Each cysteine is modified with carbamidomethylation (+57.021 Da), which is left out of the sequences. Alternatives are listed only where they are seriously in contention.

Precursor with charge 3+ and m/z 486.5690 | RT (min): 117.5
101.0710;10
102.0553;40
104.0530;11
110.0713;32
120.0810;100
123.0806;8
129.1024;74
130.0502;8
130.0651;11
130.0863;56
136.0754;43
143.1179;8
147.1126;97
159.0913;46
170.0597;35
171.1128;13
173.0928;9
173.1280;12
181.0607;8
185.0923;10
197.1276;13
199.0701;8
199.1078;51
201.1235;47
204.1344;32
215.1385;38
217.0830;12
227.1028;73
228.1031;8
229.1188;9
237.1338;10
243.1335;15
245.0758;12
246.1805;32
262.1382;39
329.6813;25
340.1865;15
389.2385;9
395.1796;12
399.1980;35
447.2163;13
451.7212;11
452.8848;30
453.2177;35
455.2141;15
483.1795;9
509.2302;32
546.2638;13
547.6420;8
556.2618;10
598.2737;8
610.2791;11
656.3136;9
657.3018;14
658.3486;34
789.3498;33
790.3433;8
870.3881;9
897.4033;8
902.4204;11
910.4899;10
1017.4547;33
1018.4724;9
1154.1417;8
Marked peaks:
* 101.0710 = imm Q
* 102.0553 = imm E
* 110.0713 = imm H
* 120.0810 = imm F
* 129.1024 = y1-H2O
* 130.0863 = y1-NH3
* 147.1126 = y1
* 171.1128 = a2
* 199.1078 = b2
* 262.1382 = y2
* 340.1865 = int PEL
* 395.1796 = y6++
* 399.1980 = y3
* 451.7212 = y7++
* 452.8848 = y11+++
* 453.2177 = y11+++ 13C
* 455.2141 = int PELN[Deamidated]
* 509.2302 = y8++
* 546.2638 = y4
* 556.2618 = b5
* 656.3136 = y5-H2O
* 657.3018 = y5-NH3
* 789.3498 = y6
* 902.4204 = y7
* 1017.4547 = y8
Ranking: {"TPELN[Deamidated]LDQFHDK": "99%"}
PTMs: deamidation on N5
Theoretical neutral mass: 1456.6834 Da
Bond coverage: 9 of 11
Species: Homo sapiens
Measured neutral mass: 1456.685 Da
Order taken from the database: E3-L4, D7-Q8

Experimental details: Biological source: Homo sapiens. Sample details: material: colorectal tissue, microdissected cells (FFPE); clinical group: cancer. Peptides were produced with trypsin as the protease. Fragmentation was done with HCD.